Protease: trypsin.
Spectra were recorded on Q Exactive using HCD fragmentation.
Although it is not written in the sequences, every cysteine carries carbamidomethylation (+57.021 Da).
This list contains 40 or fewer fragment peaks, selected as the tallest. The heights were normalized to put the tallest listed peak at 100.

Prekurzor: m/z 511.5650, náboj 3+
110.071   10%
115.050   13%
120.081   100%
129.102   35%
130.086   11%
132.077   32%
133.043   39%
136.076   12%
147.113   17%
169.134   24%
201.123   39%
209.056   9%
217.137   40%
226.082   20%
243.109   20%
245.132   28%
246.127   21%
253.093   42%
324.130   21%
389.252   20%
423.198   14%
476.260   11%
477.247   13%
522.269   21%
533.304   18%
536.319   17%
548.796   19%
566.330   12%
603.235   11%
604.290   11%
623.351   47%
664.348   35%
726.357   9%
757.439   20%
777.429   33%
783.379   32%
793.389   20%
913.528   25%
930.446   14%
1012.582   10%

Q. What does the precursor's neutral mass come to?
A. 1531.673 Da [(m/z − 1.00728) × 3].

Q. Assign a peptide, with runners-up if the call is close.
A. NQGSSEFCSFK(+114.04)K
Assignment confidence: 0.99

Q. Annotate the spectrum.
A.
147.113	y1
389.252	y2
536.319	y3
623.351	y4
783.379	y5
930.446	y6
243.109	b2
603.235	b6
129.102	y1-18
130.086	y1-17
226.082	b2-17
477.247	internal-SFK(+114.04)
120.081	imm F
133.043	imm C(cam)
Looks chimeric with: DHAVVVGVYRPPPK (3+), giving b2 253.093, b3 324.130, b4 423.198, b5 522.269, y6 757.439, b8 777.429, y8 913.528